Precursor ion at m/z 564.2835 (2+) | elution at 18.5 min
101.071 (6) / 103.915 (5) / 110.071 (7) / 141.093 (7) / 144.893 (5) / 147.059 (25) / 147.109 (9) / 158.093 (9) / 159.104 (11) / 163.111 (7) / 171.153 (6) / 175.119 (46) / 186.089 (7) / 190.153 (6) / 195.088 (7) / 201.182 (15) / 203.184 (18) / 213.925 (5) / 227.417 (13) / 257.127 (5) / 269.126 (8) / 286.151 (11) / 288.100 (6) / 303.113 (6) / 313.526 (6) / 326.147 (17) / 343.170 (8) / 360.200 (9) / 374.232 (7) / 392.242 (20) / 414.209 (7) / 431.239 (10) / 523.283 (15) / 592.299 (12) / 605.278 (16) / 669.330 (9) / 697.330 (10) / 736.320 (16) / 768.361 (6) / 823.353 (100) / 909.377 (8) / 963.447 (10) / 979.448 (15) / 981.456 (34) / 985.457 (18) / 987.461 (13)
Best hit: [iTRAQ8plex]-SMC[Propionamide]AGQR
Confidence in the match: 0.90
Mods: an iTRAQ 8-plex tag on the N-terminus and propionamide on C3 | Precursor mass error: -0.5 ppm | Matched intensity: 33% | Backbone bonds with an ion: 5 of 6 | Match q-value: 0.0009 | Precursor neutral mass: 1126.552 Da | Order taken from the database: G5-Q6
Fragment ions:
175.119	y1 +R
360.200	y3 +GQ
431.239	y4 +A
605.278	y5 +C[Propionamide]
736.320	y6 +M
392.242	b1 +[iTRAQ8plex]-S
523.283	b2 +M
697.330	b3 +C[Propionamide]
768.361	b4 +A
158.093	y1-17
286.151	y2-17
343.170	y3-17
414.209	y4-17
669.330	a3
303.113	internal-C[Propionamide]AG
101.071	imm(Q)

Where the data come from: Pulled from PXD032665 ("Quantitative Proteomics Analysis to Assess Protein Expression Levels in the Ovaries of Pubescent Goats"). Organism: Capra hircus. Sample conditions: strain: Anhui white goat; material: ovary; itraq mix: prepubertal and pubertal ovaries. For digestion, trypsin was used. The instrument was Q Exactive HF.